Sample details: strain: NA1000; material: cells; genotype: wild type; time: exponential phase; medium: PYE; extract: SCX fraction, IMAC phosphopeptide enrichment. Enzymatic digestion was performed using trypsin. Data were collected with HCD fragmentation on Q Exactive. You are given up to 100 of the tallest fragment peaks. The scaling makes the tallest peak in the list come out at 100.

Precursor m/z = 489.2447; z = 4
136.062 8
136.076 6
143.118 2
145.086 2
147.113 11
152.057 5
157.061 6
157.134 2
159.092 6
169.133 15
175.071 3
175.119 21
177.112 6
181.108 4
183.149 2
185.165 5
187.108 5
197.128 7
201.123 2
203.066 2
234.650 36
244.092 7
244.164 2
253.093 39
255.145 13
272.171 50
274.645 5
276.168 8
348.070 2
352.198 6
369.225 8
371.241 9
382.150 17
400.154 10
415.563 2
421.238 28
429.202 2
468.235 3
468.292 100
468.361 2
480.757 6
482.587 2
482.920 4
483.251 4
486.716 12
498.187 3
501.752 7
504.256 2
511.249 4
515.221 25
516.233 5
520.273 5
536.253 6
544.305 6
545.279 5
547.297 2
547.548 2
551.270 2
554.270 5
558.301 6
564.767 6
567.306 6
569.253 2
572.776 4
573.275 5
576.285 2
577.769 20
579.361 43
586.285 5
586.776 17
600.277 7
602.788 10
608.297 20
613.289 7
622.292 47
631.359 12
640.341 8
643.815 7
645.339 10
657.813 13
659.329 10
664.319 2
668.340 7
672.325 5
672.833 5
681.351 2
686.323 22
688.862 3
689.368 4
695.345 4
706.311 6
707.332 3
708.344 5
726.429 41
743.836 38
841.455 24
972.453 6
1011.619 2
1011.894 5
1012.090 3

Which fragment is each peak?
175.12 y1+, 272.17 y2+, 371.24 y3+, 468.29 y4+, 234.65 y4++, 640.34 y6+, 515.22 b4+, 429.20 b6++, 486.72 b7++, 536.25 b8++, 586.78 b9++, 622.29 b10++, 657.81 b11++, 686.32 b12++, 743.84 b13++, 255.15 y2-NH3+, 483.25 y10-NH3++, 577.77 b9-H2O++, 613.29 b10-H2O++, 169.13 internal-PV-CO, 197.13 internal-PV, 201.12 internal-VT, 244.09 internal-QD, 159.09 Imm-W

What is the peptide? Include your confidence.
1) RQDDWRDVTAAGDPVPR, 0.99
Probably mixed in: HDFPLPPR/2 at m/z 489.76, with 253.09 b2+, 369.23 y3+, 579.36 y5+, 726.43 y6+, 841.46 y7+